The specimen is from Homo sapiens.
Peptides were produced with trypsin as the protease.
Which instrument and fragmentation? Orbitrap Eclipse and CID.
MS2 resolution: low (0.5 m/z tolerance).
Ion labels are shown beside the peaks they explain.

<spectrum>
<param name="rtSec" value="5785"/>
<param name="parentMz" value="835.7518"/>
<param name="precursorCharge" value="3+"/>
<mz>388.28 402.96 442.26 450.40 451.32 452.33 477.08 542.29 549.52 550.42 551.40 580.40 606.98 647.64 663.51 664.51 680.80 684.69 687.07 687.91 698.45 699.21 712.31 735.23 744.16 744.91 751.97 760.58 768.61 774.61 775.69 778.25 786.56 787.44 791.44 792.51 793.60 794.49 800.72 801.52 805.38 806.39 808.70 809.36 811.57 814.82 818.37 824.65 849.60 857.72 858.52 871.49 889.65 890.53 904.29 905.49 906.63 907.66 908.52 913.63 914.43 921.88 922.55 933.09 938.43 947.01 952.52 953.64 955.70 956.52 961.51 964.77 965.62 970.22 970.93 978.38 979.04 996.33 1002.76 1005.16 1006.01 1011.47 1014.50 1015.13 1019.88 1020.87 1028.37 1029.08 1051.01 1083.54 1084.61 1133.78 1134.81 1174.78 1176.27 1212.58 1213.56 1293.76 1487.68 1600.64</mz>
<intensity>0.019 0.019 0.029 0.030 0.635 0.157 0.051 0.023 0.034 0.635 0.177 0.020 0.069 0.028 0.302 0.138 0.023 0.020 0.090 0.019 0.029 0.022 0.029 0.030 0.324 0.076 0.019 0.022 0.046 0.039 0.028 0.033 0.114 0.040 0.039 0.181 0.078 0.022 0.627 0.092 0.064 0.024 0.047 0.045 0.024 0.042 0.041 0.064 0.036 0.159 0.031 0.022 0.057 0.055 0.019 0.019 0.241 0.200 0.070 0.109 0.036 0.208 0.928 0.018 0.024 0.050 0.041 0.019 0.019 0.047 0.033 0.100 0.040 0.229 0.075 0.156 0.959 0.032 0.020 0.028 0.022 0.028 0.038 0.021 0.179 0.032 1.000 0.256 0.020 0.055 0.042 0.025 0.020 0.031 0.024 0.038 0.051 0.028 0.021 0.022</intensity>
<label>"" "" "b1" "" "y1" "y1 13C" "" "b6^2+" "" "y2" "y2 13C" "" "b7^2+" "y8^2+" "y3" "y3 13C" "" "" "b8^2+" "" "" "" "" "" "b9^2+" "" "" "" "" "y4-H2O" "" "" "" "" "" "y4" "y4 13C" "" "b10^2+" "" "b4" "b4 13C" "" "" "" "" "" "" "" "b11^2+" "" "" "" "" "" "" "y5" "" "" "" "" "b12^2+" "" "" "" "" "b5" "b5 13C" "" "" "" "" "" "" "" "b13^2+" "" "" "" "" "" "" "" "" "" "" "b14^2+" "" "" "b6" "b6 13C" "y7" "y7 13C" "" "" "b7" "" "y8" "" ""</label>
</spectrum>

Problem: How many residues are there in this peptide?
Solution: 15 amino acid residues.

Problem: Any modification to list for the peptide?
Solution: Yes. On the peptide: a TMTpro tag on the N-terminus, oxidation on M2, carbamidomethylation on C8 and a TMTpro tag on K15.

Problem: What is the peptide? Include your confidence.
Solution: (tmtpro)-HM(ox)SEFMEC(cam)NLNELVK(tmtpro)
Confidence: 99%